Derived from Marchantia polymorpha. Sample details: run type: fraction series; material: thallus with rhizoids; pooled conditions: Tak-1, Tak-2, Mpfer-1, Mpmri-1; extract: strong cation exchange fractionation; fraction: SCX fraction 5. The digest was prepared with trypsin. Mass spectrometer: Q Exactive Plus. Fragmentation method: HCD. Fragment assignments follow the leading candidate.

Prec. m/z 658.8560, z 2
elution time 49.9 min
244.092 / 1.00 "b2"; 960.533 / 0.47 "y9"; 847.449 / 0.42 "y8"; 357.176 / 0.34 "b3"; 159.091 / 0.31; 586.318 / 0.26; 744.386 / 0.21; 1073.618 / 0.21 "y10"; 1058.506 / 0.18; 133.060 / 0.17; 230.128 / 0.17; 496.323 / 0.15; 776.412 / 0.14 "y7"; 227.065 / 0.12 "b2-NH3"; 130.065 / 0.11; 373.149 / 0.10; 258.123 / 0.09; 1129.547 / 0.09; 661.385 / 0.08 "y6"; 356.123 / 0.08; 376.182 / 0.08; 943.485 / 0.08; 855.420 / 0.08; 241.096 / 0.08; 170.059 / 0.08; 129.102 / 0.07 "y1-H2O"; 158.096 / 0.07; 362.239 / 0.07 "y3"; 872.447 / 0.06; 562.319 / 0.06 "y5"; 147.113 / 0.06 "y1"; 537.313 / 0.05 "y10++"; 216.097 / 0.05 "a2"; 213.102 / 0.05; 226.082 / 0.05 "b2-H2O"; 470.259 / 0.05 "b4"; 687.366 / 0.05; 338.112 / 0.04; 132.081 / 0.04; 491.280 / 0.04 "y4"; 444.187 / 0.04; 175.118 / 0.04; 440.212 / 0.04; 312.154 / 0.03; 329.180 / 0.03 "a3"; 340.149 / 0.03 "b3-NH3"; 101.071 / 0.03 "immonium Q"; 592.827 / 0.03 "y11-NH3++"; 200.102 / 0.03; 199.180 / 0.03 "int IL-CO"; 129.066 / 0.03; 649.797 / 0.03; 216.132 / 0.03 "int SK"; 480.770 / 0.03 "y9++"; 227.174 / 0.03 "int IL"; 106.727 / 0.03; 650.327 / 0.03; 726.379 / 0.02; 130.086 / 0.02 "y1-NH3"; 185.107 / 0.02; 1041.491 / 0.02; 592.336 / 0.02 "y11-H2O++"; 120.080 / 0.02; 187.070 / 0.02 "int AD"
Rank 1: DQILADVAESKK (99%)
Calculated mass: 1315.6983 Da
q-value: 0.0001
Precursor neutral mass: 1315.697 Da
Stretches of unproven order: D1-Q2, S10-K11
Looks chimeric with: WADAQGTPLGGDK/2 at m/z 658.32, with 258.123 is b2 | 373.149 is b3 | 376.182 is y4 | 444.187 is b4 | 586.318 is y6 | 687.366 is y7 | 744.386 is y8 | 872.447 is y9 | 943.485 is y10 | 1058.506 is y11 | 1129.547 is y12